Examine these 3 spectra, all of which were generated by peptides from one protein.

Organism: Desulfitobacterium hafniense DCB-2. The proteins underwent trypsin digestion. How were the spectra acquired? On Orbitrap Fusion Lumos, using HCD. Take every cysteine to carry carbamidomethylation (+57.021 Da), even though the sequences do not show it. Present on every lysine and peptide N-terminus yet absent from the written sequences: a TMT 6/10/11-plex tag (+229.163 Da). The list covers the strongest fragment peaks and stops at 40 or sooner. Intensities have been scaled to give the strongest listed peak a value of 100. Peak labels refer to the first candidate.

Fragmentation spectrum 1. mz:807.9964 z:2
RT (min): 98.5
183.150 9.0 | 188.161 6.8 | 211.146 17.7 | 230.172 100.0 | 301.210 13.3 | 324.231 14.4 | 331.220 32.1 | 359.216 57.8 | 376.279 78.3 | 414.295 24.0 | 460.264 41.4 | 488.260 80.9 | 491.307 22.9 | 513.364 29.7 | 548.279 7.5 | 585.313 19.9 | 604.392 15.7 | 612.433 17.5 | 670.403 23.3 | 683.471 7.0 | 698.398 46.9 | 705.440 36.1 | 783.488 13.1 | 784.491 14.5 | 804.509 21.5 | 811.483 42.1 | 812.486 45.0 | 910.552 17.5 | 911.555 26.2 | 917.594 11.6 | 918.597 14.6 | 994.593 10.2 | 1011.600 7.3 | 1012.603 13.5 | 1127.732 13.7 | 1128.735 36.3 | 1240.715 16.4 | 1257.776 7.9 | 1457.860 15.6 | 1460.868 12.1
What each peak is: {"y1": 376.279, "y2": 491.307, "y3": 604.392, "y4": 705.440, "y5": 804.509, "y6": 917.594, "y8": 1127.732, "b1": 359.216, "b2": 488.260, "b3": 585.313, "b4": 698.398, "b5": 811.483, "b6": 910.552, "b7": 1011.600, "a1": 331.220, "a2": 460.264, "a4": 670.403, "a5": 783.488, "internal PL-CO": 183.150, "internal PL": 211.146, "internal PLL": 324.231, "intact tag": 230.172}
Putative peptide: EEPLLVTIDK (0.99)

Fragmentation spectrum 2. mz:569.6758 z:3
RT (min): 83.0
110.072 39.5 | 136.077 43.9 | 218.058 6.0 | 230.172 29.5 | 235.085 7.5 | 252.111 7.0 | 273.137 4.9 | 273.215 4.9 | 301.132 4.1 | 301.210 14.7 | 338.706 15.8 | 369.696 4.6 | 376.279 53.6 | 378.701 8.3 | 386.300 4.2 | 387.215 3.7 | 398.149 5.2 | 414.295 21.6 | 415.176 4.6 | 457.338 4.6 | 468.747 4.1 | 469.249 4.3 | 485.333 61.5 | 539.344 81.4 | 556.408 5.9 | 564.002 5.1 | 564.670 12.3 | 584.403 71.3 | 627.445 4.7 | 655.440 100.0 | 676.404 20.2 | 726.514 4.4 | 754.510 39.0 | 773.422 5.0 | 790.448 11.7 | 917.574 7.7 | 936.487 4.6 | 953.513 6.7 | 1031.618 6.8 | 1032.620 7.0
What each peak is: {"y1": 376.279, "y2": 539.344, "y3": 676.404, "y3++": 338.706, "y4": 790.448, "y5": 953.513, "b1": 301.210, "b2": 414.295, "b3": 485.333, "b4": 584.403, "b5": 655.440, "b6": 754.510, "b7": 917.574, "b8": 1031.618, "y4-NH3": 773.422, "y4-NH3++": 387.215, "y5-NH3": 936.487, "y5-NH3++": 468.747, "a1": 273.215, "a2": 386.300, "a3": 457.338, "a4": 556.408, "a5": 627.445, "a6": 726.514, "prec-NH3+++": 564.002, "internal NH": 252.111, "internal HY-CO": 273.137, "internal HY": 301.132, "internal YNH": 415.176, "H immonium": 110.072, "Y immonium": 136.077, "intact tag": 230.172, "y5-NH3++ iso1": 469.249, "b8 iso1": 1032.620}
Putative peptide: ALAVAVYNHYK (0.99)

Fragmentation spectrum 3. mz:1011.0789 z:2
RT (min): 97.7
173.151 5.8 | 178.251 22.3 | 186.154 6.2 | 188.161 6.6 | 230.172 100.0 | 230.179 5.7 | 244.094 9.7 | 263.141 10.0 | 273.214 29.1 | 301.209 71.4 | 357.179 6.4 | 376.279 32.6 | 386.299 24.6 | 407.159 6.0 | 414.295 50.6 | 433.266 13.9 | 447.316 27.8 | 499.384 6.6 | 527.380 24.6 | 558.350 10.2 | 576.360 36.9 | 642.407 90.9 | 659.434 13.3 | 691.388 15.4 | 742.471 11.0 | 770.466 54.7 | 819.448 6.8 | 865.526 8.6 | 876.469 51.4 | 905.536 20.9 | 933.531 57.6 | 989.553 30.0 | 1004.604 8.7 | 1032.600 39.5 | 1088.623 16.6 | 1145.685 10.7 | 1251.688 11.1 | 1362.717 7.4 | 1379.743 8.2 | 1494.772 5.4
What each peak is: {"y1": 376.279, "y2": 447.316, "y3": 576.360, "y4": 691.388, "y5": 819.448, "y6": 876.469, "y7": 989.553, "y8": 1088.623, "y9": 1251.688, "y10": 1379.743, "y11": 1494.772, "b1": 301.209, "b2": 414.295, "b3": 527.380, "b4": 642.407, "b5": 770.466, "b6": 933.531, "b7": 1032.600, "b8": 1145.685, "y3-H2O": 558.350, "y10-NH3": 1362.717, "a1": 273.214, "a2": 386.299, "a3": 499.384, "a5": 742.471, "a6": 905.536, "a7": 1004.604, "internal DQ": 244.094, "internal YV": 263.141, "internal LDQ": 357.179, "internal DQY": 407.159, "intact tag": 230.172}
Putative peptide: AILDQYVIGQDEAK (0.99)

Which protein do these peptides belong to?
ATP-dependent Clp protease ATP-binding subunit ClpX (clpX, B8FVI0).

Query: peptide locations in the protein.
AILDQYVIGQDEAK (69-82), ALAVAVYNHYK (84-94), EEPLLVTIDK (402-411).

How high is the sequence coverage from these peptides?
That is 35 of 421 residues, so 8%.